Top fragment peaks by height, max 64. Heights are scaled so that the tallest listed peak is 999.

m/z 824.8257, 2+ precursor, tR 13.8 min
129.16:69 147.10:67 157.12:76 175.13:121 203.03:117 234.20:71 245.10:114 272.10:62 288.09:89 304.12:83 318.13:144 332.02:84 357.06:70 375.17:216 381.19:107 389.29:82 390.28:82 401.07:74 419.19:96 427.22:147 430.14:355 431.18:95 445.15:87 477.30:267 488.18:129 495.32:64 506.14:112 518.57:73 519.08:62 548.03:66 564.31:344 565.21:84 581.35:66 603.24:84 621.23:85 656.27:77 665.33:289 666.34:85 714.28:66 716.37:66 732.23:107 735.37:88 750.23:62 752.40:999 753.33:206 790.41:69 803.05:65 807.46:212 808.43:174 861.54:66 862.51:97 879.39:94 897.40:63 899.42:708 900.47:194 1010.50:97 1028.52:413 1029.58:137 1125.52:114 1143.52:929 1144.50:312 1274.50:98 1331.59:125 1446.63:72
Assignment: SDDGMDEFSTSSTNR (0.99)
Modified residues: none; Elemental formula: C63H97N19O31S; Calculated mass: 1647.6319 Da; Backbone bonds with an ion: 11 of 14; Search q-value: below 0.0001
Explained peaks:
129.16 69 ?
147.10 67 ?
157.12 76 y1-H2O
175.13 121 y1 or a2
203.03 117 b2
234.20 71 ?
245.10 114 ?
272.10 62 y2-NH3
288.09 89 ?
304.12 83 ?
318.13 144 b3
332.02 84 ?
357.06 70 b4-H2O
375.17 216 b4
381.19 107 ?
389.29 82 ?
390.28 82 y3
401.07 74 ?
419.19 96 ?
427.22 147 ?
430.14 355 ?
431.18 95 ?
445.15 87 ?
477.30 267 y4
488.18 129 b5-H2O
495.32 64 ?
506.14 112 b5
518.57 73 ?
519.08 62 ?
548.03 66 ?
564.31 344 y5
565.21 84 y5 isotope
581.35 66 ?
603.24 84 b6-H2O
621.23 85 b6
656.27 77 ?
665.33 289 y6
666.34 85 ?
714.28 66 ?
716.37 66 ?
732.23 107 b7-H2O
735.37 88 y7-NH3
750.23 62 b7
752.40 999 y7
753.33 206 y7 isotope
790.41 69 ?
803.05 65 ?
807.46 212 ?
808.43 174 ?
861.54 66 ?
862.51 97 ?
879.39 94 b8-H2O
897.40 63 b8
899.42 708 y8
900.47 194 y8 isotope
1010.50 97 y9-H2O
1028.52 413 y9
1029.58 137 y9 isotope
1125.52 114 y10-H2O
1143.52 929 y10
1144.50 312 y10 isotope
1274.50 98 y11
1331.59 125 y12
1446.63 72 y13

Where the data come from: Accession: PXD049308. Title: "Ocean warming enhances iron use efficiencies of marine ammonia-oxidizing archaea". Organism: Nitrosopumilus maritimus SCM1. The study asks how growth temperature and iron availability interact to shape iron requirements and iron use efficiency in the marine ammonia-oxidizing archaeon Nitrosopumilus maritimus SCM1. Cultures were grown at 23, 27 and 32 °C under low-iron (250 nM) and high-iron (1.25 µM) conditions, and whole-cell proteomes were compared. Experimental condition: strain: SCM1; material: whole cells; medium: trace metal clean medium with 1 mM ammonia. Digestion: trypsin. The measurements were made on Orbitrap Fusion. Fragment tolerance: 0.5 m/z.